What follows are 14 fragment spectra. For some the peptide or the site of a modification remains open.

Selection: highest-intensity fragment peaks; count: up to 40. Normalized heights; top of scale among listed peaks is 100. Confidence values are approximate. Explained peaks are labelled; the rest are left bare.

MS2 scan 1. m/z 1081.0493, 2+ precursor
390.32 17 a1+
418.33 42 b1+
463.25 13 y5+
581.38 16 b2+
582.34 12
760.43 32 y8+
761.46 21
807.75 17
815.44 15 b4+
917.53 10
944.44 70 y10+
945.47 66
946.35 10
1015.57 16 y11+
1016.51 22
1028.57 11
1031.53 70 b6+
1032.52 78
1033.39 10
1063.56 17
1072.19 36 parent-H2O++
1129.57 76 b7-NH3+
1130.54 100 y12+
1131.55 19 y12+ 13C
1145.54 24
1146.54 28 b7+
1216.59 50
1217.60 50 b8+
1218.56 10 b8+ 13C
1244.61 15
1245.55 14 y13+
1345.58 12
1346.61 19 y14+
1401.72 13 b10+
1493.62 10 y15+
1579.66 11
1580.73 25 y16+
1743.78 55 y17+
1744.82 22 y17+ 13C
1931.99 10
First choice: [TMTpro]-IYSFTDN[Deamidated]APSPSIGGSSR
Conf.: likely, 75%
Next best: [TMTpro]-IYSFTDNAPSPSIGGSSR at M+1, long shot, 15%
Either deamidation, or the instrument picked a heavier isotope.

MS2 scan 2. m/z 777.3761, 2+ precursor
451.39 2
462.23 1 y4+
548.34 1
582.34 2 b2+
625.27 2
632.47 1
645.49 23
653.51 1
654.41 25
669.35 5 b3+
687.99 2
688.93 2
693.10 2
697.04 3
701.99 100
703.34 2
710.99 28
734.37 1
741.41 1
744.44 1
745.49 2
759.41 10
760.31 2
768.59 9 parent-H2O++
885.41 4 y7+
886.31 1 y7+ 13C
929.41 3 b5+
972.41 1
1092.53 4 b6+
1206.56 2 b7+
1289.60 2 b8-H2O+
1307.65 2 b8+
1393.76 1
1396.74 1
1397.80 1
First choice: [TMTpro]-NYSPYYNTID
Conf.: very likely, 90%
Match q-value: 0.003; Stretches of unproven order: N1-Y2, P4-Y5, I9-D10

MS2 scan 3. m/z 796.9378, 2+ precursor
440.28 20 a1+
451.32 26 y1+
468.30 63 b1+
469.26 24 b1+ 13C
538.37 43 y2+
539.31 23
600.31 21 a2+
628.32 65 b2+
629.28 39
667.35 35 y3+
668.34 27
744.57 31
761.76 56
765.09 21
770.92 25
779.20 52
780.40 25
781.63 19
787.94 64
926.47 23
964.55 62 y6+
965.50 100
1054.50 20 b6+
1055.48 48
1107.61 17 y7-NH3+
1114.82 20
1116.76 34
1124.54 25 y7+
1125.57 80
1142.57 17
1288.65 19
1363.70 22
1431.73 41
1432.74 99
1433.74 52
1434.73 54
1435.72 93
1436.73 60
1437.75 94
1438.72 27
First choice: [TMTpro]-YC[Carbamidomethyl]PSIESK[TMTpro] at M+1
Conf.: near certain, 99%
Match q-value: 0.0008; Stretches of unproven order: P3-I5

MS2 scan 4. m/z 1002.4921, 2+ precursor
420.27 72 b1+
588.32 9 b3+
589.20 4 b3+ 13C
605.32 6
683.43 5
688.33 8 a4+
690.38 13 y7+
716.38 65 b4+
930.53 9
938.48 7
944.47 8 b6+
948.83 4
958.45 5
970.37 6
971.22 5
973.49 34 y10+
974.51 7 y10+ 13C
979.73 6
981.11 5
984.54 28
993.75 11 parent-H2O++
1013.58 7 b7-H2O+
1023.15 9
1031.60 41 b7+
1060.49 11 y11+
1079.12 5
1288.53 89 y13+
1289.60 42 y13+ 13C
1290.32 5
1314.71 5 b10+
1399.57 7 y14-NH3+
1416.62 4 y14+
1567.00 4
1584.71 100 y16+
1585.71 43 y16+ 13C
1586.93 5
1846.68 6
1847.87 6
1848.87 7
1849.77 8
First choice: [TMTpro]-DPAQPMSPGEATQSGAR
Conf.: very likely, 90%
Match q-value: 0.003; Stretches of unproven order: P2-A3, P5-M6, P8-E10, A11-R17

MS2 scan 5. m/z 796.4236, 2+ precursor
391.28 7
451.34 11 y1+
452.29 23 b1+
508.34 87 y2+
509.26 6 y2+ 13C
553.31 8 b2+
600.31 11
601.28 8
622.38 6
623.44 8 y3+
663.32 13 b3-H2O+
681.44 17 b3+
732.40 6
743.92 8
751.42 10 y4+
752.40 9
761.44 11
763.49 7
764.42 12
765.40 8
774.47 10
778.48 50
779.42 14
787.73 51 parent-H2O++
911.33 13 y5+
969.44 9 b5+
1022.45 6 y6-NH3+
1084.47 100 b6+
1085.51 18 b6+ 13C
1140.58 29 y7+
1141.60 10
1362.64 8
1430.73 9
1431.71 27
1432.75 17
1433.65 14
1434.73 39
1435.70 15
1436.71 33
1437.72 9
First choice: [TMTpro]-FTQC[Carbamidomethyl]QN[Deamidated]GK[TMTpro]
Conf.: near certain, 99%
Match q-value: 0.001; Stretches of unproven order: none

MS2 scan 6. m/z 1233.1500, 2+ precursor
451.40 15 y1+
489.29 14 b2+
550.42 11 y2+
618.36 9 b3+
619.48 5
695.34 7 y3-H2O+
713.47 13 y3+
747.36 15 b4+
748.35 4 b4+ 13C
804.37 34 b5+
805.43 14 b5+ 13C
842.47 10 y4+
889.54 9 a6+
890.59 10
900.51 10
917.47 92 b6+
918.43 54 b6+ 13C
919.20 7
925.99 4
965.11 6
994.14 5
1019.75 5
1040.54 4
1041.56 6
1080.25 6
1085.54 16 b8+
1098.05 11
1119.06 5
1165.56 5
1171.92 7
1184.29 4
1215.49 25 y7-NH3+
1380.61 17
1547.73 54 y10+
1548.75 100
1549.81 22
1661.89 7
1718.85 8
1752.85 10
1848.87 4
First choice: [TMTpro]-AIEEGIPAFTC[Carbamidomethyl]EEYVK[TMTpro] at M+1
Conf.: near certain, 99%
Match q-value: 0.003; Stretches of unproven order: A1-I2, P7-A8, F9-E12

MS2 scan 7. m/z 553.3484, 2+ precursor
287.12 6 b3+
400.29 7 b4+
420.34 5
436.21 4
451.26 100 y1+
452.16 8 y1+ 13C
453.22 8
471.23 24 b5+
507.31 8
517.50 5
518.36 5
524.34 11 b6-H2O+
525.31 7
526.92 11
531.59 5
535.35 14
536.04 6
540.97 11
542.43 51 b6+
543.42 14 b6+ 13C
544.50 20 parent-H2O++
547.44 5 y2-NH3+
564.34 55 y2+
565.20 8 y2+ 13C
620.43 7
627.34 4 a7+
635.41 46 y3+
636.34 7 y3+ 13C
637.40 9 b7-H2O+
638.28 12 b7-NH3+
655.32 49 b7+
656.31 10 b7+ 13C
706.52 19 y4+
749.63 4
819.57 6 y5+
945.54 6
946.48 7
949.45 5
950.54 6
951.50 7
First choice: TGQLAAIK[TMTpro]
Conf.: near certain, 99%
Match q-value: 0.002; Stretches of unproven order: T1-Q3

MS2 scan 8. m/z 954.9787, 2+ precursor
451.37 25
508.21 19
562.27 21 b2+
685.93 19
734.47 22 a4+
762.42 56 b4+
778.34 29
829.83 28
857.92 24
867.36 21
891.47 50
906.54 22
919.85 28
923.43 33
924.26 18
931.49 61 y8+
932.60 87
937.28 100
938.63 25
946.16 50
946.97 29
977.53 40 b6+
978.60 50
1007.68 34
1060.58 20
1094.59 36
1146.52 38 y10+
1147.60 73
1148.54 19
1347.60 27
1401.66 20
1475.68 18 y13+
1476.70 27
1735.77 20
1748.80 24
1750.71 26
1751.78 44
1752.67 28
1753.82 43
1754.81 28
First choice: [TMTpro]-QEAESQPC[Carbamidomethyl]TSTLPR at M+1
Conf.: likely, 70%

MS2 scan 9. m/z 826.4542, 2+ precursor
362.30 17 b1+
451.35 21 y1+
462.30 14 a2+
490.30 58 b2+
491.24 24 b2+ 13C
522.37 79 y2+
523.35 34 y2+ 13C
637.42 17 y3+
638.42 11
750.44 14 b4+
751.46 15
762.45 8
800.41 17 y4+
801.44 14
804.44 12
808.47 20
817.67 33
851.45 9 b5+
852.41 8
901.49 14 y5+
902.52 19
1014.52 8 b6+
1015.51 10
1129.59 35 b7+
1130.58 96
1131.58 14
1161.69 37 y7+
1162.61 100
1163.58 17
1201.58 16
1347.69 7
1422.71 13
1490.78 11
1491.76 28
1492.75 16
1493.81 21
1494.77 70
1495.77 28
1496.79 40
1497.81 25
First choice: [TMTpro]-GQPYTYDAK[TMTpro] at M+1
Conf.: near certain, 99%
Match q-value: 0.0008; Stretches of unproven order: P3-Y4

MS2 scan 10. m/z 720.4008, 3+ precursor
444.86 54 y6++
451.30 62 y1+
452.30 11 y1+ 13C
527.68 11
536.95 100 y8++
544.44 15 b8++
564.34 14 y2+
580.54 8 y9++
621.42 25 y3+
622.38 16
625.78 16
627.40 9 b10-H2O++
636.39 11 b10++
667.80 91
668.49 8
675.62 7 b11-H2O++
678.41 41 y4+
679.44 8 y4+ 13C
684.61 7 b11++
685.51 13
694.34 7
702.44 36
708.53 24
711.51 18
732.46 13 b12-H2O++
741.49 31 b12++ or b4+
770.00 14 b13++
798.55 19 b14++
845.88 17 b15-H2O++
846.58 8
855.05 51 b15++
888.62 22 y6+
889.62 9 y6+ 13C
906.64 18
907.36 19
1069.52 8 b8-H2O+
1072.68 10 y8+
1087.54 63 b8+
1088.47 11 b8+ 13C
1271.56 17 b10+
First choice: [TMTpro]-TSFTSDGSPSPLGGIK[TMTpro]
Conf.: near certain, 99%
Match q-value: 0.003; Stretches of unproven order: T1-G7, P9-S10

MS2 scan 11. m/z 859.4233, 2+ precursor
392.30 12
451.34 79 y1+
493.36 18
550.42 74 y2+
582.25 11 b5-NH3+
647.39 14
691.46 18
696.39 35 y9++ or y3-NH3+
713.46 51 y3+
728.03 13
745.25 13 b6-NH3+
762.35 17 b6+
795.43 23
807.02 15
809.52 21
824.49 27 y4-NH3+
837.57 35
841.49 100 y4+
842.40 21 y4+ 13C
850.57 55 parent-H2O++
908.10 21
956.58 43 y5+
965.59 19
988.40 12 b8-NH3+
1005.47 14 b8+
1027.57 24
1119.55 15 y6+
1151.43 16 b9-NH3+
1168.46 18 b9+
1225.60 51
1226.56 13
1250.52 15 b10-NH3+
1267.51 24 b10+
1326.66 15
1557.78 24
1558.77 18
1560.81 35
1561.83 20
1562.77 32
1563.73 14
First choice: YYTGNYDQYVK[TMTpro]
Conf.: near certain, 99%
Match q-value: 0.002; Stretches of unproven order: Y1-N5

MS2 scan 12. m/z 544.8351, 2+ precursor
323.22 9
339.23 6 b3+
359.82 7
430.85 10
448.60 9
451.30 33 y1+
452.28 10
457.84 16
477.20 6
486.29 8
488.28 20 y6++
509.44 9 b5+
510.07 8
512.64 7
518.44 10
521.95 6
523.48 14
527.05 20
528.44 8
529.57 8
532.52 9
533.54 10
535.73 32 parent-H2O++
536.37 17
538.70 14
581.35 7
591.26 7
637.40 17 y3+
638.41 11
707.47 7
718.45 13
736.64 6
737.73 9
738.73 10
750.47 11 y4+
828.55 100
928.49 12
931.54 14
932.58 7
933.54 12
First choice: LPQLGEK[TMTpro]
Conf.: near certain, 98%
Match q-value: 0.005; Stretches of unproven order: P2-Q3

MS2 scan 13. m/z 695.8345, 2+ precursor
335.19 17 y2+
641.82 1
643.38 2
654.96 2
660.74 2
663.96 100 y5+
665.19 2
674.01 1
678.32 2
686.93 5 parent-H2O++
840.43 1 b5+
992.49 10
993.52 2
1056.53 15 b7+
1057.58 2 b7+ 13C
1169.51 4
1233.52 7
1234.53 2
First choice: [TMTpro]-STM[Oxidation]SITDC[Carbamidomethyl]R
Conf.: long shot, 35%

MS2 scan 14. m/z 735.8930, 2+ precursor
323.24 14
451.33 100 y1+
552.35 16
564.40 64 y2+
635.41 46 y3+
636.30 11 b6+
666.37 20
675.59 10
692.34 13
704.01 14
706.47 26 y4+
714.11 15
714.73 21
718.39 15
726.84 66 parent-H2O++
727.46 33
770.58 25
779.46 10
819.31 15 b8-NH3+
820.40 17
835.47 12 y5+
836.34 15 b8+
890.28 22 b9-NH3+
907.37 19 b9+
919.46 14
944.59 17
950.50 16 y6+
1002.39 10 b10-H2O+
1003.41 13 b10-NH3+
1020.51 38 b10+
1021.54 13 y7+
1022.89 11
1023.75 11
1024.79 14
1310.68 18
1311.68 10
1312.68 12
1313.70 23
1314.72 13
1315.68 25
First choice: QFSSADEAALK[TMTpro]
Conf.: near certain, 99%
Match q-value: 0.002; Stretches of unproven order: Q1-S4

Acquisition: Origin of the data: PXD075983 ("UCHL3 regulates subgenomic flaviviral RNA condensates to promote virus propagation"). Organism(s): Homo sapiens. Biotin-labelled proteins captured on streptavidin magnetic beads, eluted by boiling, digested, TMT labelled, peptides fractionated; LC-MS/MS on Q Exactive Orbitrap. The sample: strain: HEK293; material: streptavidin pulldown of cell lysate; extract: biotinylated proteins (BASU proximity labelling, streptavidin enrichment); mixed conditions: ZIKV sfRNA-BoxB or control RNA motif, Zika virus or mock infection. Protein cleavage by trypsin. The peptide ions were fragmented by CID; the mass spectrometer was Q Exactive HF. The fragment scans are low resolution (about ±0.5 m/z).